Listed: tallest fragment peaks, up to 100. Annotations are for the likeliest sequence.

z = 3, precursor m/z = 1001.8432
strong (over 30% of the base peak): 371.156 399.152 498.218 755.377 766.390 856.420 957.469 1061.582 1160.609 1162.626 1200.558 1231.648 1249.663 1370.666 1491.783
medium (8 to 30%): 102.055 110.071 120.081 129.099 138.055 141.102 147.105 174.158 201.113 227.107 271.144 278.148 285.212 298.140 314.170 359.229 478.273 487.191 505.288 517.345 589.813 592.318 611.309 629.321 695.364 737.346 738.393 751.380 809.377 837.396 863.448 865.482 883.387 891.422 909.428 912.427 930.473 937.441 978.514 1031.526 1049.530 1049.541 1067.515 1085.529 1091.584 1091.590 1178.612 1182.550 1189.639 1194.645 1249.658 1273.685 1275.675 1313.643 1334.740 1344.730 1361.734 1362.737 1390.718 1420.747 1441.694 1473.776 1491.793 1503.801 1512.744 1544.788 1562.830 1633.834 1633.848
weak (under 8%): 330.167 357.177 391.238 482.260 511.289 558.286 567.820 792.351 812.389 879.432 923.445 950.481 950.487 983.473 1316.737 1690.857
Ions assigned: 102.055 (immonium E) | 110.071 (immonium H) | 120.081 (immonium F) | 141.102 (a2+) | 278.148 (y2+) | 298.140 (b3+) | 314.170 (int EAL) | 330.167 (int SLE) | 357.177 (int IDQ) | 391.238 (y3+) | 478.273 (y4+) | 482.260 (b5+) | 592.318 (y5+) | 611.309 (b6-H2O+) | 629.321 (b6+) | 738.393 (a7+) | 755.377 (y6+) | 766.390 (b7+) | 812.389 (y15-H2O++) | 856.420 (y7+) | 863.448 (b8+) | 950.481 (b9+) | 957.469 (y8+) | 1031.526 (b10-H2O+) | 1049.541 (b10+) | 1067.515 (y9-H2O+) | 1085.529 (y9+) | 1162.626 (b11+) | 1182.550 (y10-H2O+) | 1200.558 (y10+) | 1231.648 (b12-H2O+) | 1249.658 (b12+) | 1313.643 (y11+) | 1334.740 (a13+) | 1344.730 (b13-H2O+) | 1362.737 (b13+) | 1370.666 (y12+) | 1441.694 (y13+) | 1473.776 (b14-H2O+) | 1491.783 (b14+) | 1512.744 (y14+) | 1544.788 (b15-H2O+) | 1562.830 (b15+) | 1633.848 (b16+) | 1690.857 (b17+)
Likeliest peptide: APEALFHPSVLSLEAAGIDQTTYNSIMK
Certainty: 99%
Alternatives: none
Modifications: none | Formula: C134H211N33O43S | Theoretical neutral mass: 3002.5059 Da | Explained intensity: 54% | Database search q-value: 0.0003 | Neutral mass: 3002.508 Da

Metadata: The proteins underwent trypsin digestion.